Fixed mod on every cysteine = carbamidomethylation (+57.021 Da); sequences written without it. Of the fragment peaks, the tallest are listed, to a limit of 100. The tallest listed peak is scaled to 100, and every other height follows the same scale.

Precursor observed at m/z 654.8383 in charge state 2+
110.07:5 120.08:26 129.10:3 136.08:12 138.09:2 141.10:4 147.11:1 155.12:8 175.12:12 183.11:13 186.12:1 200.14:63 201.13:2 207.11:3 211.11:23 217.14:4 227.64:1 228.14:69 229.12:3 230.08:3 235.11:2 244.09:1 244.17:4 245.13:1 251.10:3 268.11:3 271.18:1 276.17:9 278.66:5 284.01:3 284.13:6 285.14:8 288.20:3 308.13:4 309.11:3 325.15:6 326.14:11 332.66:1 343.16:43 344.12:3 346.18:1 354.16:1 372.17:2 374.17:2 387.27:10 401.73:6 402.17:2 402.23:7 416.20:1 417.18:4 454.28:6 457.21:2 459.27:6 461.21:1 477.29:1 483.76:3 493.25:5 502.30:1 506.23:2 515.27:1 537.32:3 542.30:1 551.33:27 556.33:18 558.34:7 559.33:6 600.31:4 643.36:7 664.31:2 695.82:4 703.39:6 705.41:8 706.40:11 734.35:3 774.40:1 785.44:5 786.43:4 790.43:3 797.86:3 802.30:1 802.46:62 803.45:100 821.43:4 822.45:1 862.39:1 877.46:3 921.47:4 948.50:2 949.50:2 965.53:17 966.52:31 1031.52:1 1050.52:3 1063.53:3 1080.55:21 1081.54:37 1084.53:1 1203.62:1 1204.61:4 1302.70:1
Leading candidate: NLDYPFGN(+0.98)VLR
P(correct): 99%
Molecular formula: C60H89N15O18 | Monoisotopic mass: 1307.6510 Da | Precursor error: +8.4 ppm | Share of listed intensity explained: 58% | Protein match: N-acylethanolamine-hydrolyzing acid amidase (NAAA, Q02083) | Location: 143-153 | Measured neutral mass: 1307.662 Da
Fragment matches:
- y7, 803.45
- b2, 228.14
- a2, 200.14
- b3, 343.16
- y9, 1081.54
- y8, 966.52
- Imm-F, 120.08
- b2-NH3, 211.11
- y1, 175.12
- Imm-Y, 136.08
- y6, 706.40
- b3-NH3, 326.14
- y3, 387.27
- y7^2+, 402.23
- b3-H2O, 325.15
- y5, 559.33
- PF-CO internal, 217.14
- y7-NH3, 786.43
- PFGN(+0.98) internal, 417.18
- LD internal, 229.12
- y8^2+, 483.76
- y2, 288.20
- y9-H2O, 1063.53
- y8-NH3, 949.50
- b4, 506.23
- LD-CO internal, 201.13
- PF internal, 245.13
- y2-NH3, 271.18
- y4, 502.30
- y5-NH3, 542.30

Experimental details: The biological material was derived from Homo sapiens. Protein cleavage by trypsin. Fragmentation mode: HCD.